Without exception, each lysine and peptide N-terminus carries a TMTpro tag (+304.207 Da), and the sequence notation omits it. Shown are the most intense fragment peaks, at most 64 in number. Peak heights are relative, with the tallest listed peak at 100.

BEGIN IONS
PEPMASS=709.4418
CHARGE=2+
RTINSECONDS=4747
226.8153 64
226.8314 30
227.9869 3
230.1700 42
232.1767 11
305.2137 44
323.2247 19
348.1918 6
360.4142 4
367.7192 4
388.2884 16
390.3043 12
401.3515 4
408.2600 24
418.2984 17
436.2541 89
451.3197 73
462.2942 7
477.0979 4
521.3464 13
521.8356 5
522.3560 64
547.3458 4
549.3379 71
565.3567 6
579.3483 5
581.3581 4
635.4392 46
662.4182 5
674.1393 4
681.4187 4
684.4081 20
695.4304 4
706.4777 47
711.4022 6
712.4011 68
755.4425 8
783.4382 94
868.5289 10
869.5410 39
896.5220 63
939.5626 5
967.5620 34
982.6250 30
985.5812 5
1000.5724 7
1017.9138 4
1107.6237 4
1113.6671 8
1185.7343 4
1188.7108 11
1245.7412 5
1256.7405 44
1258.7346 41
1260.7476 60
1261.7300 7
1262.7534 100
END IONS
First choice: MLYALAK [near certain, 99%]
Molecular formula: C54[13C]14H114N10[15N]4O15S
Error: +2.2 ppm
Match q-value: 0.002
Observed mass: 1416.869 Da
Residues the ladder does not order: none
Interpreted peaks:
305.2137: cleaved tag
348.1918: int(LYA)
408.2600: a(1)
436.2541: b(1)
451.3197: y(1)
521.3464: a(2)
522.3560: y(2)
549.3379: b(2)
635.4392: y(3)
684.4081: a(3)
706.4777: y(4)
712.4011: b(3)
755.4425: a(4)
783.4382: b(4)
868.5289: a(5)
869.5410: y(5)
896.5220: b(5)
939.5626: a(6)
967.5620: b(6)
982.6250: y(6)

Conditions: Enzymatic digestion was performed using trypsin. MS/MS acquired on Orbitrap Fusion Lumos.